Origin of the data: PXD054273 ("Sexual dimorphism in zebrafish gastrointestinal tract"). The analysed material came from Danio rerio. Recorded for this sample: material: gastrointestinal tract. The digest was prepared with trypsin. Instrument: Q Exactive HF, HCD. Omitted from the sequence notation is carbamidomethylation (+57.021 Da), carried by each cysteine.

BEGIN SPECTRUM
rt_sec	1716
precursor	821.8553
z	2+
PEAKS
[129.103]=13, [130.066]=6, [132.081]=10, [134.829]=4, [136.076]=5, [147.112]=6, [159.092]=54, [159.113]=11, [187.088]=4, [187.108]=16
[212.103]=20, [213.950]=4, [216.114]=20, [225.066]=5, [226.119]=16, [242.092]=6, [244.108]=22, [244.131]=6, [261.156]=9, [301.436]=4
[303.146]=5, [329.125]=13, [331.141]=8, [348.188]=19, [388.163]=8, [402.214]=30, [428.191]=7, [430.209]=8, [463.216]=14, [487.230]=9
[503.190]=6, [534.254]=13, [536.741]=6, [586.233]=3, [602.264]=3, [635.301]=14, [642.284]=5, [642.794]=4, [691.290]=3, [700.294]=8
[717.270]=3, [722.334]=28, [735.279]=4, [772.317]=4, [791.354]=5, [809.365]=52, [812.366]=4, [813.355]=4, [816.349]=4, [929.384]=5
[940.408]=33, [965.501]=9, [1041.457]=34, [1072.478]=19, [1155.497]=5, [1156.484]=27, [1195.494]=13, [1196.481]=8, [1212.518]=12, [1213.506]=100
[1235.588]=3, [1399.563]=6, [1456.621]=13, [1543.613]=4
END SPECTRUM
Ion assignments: 147.112 (y1 +K), 261.156 (y2 +N), 348.188 (y3 +S), 463.216 (y4 +D), 534.254 (y5 +A), 635.301 (y6 +T), 722.334 (y7 +S), 809.365 (y8 +S), 940.408 (y9 +M), 1041.457 (y10 +T), 1156.484 (y11 +N(+0.98)), 1213.506 (y12 +G), 1399.563 (y13 +W), 700.294 (y13 2+), 1456.621 (y14 +G), 772.317 (y15 2+ +S), 187.108 (b2 +VS), 244.131 (b3 +G), 430.209 (b4 +W), 487.230 (b5 +G), 602.264 (b6 +N(+0.98)), 129.103 (y1-H2O), 791.354 (y8-H2O), 1195.494 (y12-H2O), 1196.481 (y12-NH3), 691.290 (y13-H2O 2+), 226.119 (b3-H2O), 159.113 (a2), 402.214 (a4), 216.114 (internal GW-CO), 244.108 (internal GW), 331.141 (internal SGW), 388.163 (internal SGWG), 159.092 (imm(W))
Top hit: VSGWGN(+0.98)TMSSTADSNK
Chance of being right: 99%
Theoretical neutral mass: 1641.6941 Da
Precursor error: +1.2 ppm
Share of listed intensity explained: 77%
Backbone bonds with an ion: 15 of 15
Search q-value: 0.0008
Residues the ladder does not order: none